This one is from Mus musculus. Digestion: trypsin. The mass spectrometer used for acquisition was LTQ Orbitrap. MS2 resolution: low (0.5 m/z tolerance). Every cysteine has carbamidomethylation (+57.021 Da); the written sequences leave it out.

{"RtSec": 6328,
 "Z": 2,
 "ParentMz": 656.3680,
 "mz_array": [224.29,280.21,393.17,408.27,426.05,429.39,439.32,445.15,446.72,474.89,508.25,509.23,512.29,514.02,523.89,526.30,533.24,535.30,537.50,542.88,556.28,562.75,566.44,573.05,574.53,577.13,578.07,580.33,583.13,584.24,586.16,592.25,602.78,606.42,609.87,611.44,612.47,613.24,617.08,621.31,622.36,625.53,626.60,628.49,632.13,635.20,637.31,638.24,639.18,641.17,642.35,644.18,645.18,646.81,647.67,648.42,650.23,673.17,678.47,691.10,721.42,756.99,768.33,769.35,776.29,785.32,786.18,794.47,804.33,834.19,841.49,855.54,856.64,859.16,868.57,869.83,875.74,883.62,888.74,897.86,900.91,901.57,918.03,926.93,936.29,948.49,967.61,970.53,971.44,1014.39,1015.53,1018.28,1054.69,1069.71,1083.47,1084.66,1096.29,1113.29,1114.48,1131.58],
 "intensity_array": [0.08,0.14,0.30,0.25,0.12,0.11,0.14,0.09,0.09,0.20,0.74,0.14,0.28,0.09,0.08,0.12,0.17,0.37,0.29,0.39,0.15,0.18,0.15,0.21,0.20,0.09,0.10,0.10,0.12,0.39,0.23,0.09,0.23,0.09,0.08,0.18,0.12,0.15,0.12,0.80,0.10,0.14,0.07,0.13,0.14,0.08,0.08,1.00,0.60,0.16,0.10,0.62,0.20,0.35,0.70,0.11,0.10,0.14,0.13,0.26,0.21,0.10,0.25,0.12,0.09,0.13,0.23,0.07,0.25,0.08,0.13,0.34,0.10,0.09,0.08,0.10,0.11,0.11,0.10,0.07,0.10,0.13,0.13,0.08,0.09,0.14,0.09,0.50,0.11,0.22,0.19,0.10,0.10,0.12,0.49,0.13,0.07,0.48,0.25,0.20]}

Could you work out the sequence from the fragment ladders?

The neutral mass calculated from the precursor m/z 656.3680 and charge 2+ is 1310.721 Da.

y series | from C-terminus | start H2O + H+ (19.018):
y2 280.21: +261.19 = possibly C(+57.02) + T, or F + N, or M(+15.99) + N
y3 393.17: +112.96 = L/I
y4 508.25: +115.08 = D
y5 621.31: +113.06 = L/I
y6 768.33: +147.02 = F
y7 855.54: +87.21 = S
y8 970.53: +114.99 = D
y9 1083.47: +112.94 = L/I
Step from the final y ion to the whole peptide (MH+): 228.26 = possibly D + L/I, or E + V, or M + P, or N + N

The b ladder begins at 1.007 (a proton) and is read from the N-terminus:
b(n) 691.10: +690.09 = residues left unassigned
b(n) 804.33: +113.23 = L/I
b(n) 1131.58: +327.25 = residues left unassigned
Beyond the last b ion, up to the whole peptide (MH+, less water): 162.14 = residues left unassigned

Given the precursor mass, the b ion at 1131.58 and the y ion at 280.21 break bonds that are 99.05 apart: V

From these steps alone: [228.26]LDSFLDLV[162.14]. Leu and Ile weigh the same, so both are written L.

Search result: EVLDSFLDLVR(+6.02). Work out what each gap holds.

- EV: calculated 228.111, observed 228.26
- R(+6.02): calculated 162.121, observed 162.14
Whole peptide: calculated 1310.718 Da, measured 1310.721.

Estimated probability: 99%
Peak identities: y5 621.31, y4 508.25, precursor-H2O^2 647.67, y8 970.53, y9 1083.47, y7 855.54, y3 393.17, b6 691.10, b7 804.33, y6 768.33, b9-H2O 1014.39, b10 1131.58, b9-H2O M+1 1015.53, b6-H2O 673.17, y4 M+1 509.23, y2 280.21, y9 M+1 1084.66, y6 M+1 769.35, y8 M+1 971.44, y5 M+1 622.36, y7 M+1 856.64